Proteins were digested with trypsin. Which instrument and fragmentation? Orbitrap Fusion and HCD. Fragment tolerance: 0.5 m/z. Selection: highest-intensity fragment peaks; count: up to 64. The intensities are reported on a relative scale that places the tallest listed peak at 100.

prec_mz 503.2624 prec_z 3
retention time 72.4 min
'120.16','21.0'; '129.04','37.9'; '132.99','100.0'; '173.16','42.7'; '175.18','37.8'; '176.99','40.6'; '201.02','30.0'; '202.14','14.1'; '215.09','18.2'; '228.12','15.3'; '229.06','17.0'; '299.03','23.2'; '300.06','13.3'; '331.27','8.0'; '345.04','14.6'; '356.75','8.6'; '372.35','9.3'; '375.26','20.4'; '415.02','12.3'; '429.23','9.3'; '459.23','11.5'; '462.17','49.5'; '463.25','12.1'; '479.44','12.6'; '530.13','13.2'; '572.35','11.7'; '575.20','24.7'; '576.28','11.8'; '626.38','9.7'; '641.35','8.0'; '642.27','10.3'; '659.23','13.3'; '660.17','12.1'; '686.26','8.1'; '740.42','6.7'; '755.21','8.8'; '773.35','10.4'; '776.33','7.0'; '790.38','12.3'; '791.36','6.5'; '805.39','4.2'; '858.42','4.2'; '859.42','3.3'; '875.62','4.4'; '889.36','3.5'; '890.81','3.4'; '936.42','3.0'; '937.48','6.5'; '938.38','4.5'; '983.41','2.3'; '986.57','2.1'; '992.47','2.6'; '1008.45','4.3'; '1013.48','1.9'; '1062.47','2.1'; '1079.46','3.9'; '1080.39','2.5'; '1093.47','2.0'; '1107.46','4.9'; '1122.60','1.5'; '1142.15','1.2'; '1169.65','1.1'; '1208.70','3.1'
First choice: SLVEAAFSQLSAER (99%)
Precursor mass error: -1.6 ppm; Share of listed intensity explained: 42%; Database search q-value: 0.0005; Neutral mass: 1506.765 Da; Order not fixed by the main ion series: S1-L2, A12-E13
Peak labels:
120.16 imm. F
173.16 a2
175.18 y1
201.02 b2
215.09 b4(2+)
375.26 y3
429.23 b4
462.17 y4
463.25 y4 M+1
575.20 y5
576.28 y5 M+1
686.26 y6-NH3
773.35 y7-NH3
790.38 y7
791.36 y7 M+1
805.39 b8
937.48 y8
938.38 y8 M+1
1008.45 y9
1062.47 y10-NH3
1079.46 y10
1080.39 y10 M+1
1208.70 y11